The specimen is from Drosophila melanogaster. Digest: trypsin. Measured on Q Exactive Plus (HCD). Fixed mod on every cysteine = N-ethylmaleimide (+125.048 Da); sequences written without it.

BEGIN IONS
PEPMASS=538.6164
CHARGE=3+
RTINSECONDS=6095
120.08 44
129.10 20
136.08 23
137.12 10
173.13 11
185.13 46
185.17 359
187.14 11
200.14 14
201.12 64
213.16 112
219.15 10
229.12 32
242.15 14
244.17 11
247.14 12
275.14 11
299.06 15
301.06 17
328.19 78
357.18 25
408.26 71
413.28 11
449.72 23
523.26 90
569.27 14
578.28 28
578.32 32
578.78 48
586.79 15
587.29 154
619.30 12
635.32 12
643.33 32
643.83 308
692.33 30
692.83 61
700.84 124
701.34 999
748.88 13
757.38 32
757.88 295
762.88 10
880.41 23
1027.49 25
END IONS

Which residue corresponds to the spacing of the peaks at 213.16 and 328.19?
The difference is 115.03, which corresponds to aspartate (D), residue mass 115.03.

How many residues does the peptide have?
Number of residues: 13.

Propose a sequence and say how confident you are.
VLDIQFNFNDGR(+10.01)R(+10.01)
Estimated probability: 0.99

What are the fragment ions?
[(120.08, "Imm-F"), (185.13, "y_1"), (185.17, "a_2"), (201.12, "int LD-CO"), (213.16, "b_2"), (229.12, "int LD"), (242.15, "int IQ"), (328.19, "b_3"), (357.18, "int DIQ"), (408.26, "y_3"), (449.72, "y_7++"), (523.26, "y_8++"), (578.28, "y_9-H2O++"), (578.78, "y_9-NH3++"), (587.29, "y_9++"), (635.32, "y_10-NH3++"), (643.83, "y_10++"), (692.33, "y_11-H2O++"), (692.83, "y_11-NH3++"), (701.34, "y_11++"), (748.88, "y_12-H2O++"), (757.88, "y_12++")]

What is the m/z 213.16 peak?
m/z 213.16 corresponds to b_2, i.e. the first 2 residues (VL), charge 1+.

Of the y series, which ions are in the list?
y1, y3, y7, y8, y9, y10, y11 and y12.

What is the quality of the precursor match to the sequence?
Calc. m/z 538.6148, error +3.0 ppm.

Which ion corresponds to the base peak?
What appears at m/z 701.34 is y_11++, namely the last 11 residues (DIQFNFNDGRR), charge 2+.